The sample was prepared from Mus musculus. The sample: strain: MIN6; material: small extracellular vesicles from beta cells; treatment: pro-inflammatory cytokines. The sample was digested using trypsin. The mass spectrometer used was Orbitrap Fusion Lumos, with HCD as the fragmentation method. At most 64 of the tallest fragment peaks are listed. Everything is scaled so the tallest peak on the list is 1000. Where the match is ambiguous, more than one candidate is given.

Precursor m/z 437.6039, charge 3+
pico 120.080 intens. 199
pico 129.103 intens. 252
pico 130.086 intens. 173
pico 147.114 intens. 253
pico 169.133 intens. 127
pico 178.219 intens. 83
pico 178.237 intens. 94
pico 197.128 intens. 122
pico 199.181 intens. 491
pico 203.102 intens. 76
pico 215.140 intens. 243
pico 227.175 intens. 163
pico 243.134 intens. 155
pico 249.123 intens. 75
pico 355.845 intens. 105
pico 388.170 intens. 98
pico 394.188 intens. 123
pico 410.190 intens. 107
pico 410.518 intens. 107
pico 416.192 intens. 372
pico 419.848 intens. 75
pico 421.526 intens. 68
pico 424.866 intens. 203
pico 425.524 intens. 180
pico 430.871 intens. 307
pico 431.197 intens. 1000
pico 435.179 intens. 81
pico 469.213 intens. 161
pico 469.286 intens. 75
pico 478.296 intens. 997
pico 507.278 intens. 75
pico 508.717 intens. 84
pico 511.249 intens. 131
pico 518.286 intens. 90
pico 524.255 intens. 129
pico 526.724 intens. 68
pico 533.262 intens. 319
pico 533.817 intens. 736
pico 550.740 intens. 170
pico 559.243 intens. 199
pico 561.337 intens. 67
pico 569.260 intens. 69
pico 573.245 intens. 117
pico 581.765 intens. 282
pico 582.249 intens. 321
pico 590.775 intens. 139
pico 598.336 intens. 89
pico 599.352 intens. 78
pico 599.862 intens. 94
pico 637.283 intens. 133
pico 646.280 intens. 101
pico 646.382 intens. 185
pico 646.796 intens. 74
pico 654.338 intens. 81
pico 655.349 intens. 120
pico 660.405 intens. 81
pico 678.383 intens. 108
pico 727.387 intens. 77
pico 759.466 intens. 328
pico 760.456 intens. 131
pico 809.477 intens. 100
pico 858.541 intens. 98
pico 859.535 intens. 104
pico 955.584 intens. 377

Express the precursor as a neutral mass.
The calculation (m/z − 1.00728) × 3 returns 1309.790 Da.

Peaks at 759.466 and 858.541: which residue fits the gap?
Taking the difference yields 99.075, in agreement with valine (V), residue mass 99.068.

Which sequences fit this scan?
LLEPVLKELEK
How sure: 99%

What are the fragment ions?
147.11 -> y1, 518.29 -> y4, 646.38 -> y5, 759.47 -> y6, 858.54 -> y7, 955.58 -> y8, 478.30 -> y8 2+, 599.35 -> y10 2+, 227.18 -> b2, 129.10 -> y1-H2O, 130.09 -> y1-NH3, 469.29 -> y8-H2O 2+, 533.82 -> y9-H2O 2+, 199.18 -> a2